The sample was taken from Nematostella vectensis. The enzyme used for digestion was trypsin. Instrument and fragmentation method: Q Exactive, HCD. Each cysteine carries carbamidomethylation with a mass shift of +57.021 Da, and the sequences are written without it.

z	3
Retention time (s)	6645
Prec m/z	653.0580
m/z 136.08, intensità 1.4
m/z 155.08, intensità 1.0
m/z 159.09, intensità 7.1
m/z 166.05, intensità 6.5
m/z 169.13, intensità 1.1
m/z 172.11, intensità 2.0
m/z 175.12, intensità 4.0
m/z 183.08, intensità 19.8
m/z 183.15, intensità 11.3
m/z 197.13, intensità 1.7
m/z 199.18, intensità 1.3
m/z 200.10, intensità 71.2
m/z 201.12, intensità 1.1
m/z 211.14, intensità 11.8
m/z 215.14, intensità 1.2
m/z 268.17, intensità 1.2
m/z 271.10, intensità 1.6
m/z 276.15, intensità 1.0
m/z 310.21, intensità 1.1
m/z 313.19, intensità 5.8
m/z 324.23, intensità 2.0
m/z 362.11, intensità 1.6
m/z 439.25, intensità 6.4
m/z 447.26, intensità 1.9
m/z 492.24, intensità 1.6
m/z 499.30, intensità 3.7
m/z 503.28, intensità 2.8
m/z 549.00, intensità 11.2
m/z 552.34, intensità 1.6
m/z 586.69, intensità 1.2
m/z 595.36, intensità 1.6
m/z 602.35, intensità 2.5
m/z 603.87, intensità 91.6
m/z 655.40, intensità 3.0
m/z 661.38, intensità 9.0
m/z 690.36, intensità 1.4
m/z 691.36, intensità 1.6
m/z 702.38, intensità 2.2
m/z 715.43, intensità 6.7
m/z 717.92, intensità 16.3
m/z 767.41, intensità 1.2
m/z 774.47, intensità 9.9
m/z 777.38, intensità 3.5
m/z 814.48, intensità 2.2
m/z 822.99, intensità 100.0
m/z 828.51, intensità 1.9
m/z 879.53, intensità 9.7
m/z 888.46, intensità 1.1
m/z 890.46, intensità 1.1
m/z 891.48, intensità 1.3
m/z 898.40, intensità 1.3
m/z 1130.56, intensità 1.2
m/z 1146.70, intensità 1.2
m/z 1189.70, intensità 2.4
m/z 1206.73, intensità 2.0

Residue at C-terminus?
R, that is, arginine.

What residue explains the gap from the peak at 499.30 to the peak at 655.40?
Gap of 156.10 observed, consistent with residue mass 156.10 for arginine (R).

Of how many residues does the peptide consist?
Residue count: 18.

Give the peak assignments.
| m/z | ion |
|---|---|
| 175.12 | y1 |
| 499.30 | y5 |
| 655.40 | y6 |
| 1206.73 | y11 |
| 603.87 | y11 2+ |
| 661.38 | y12 2+ |
| 717.92 | y13 2+ |
| 774.47 | y14 2+ |
| 822.99 | y15 2+ |
| 549.00 | y15 3+ |
| 879.53 | y16 2+ |
| 586.69 | y16 3+ |
| 200.10 | b2 |
| 313.19 | b3 |
| 767.41 | y7-NH3 |
| 1189.70 | y11-NH3 |
| 595.36 | y11-NH3 2+ |
| 814.48 | y15-NH3 2+ |
| 183.08 | b2-NH3 |
| 172.11 | a2 |
| 155.08 | PG internal |
| 169.13 | PV-CO internal |
| 183.15 | IP-CO internal |
| 197.13 | PV internal |
| 211.14 | IP internal |
| 310.21 | PVL internal |
| 324.23 | IPL internal |
| 439.25 | PLID internal |
| 552.34 | PVLLE internal |

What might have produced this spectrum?
- AQIPLIDPVLLERPGGLR (prob. 0.99)